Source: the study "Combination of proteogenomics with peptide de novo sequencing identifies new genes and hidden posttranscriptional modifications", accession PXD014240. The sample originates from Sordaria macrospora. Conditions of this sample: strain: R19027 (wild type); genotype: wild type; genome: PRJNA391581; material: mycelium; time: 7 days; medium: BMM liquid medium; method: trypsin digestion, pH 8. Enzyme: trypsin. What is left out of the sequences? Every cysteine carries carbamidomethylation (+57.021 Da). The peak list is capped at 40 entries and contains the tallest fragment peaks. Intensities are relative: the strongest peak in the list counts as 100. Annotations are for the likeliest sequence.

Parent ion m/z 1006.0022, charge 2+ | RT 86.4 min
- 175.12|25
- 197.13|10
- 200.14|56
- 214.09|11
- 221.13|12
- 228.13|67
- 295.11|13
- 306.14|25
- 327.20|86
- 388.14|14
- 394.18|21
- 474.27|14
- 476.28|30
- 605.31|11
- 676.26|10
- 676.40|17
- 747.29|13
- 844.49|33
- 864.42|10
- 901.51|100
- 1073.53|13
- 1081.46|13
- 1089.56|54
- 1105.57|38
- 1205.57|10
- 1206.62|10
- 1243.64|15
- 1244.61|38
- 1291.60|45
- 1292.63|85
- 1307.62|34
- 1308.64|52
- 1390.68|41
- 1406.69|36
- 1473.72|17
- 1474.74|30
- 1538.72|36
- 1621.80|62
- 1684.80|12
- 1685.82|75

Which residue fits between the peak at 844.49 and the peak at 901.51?
For a gap of 57.02, the match is glycine (G), with residue mass 57.02.

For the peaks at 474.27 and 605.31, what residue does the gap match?
The gap amounts to 131.04; the matching residue is methionine (M) at residue mass 131.04.

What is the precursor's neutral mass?
From (m/z − 1.00728) × 2 we get 2009.990 Da.

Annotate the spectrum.
175.12: y1, 476.28: y4, 676.40: y6, 844.49: y8, 901.51: y9, 1105.57: y11, 1307.62: y13, 1406.69: y14, 1684.80: y16, 228.13: b2, 327.20: b3, 474.27: b4, 605.31: b5, 1473.72: y15-CH4SO, 200.14: a2, 1474.74: y15-CH4SO M+1

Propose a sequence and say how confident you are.
NLVFMVSDGM[Oxidation]GPASLSLTR
Conf.: near certain
Other contenders: none found

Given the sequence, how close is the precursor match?
The theoretical value, m/z 1006.0030, yields a relative error of -0.8 ppm.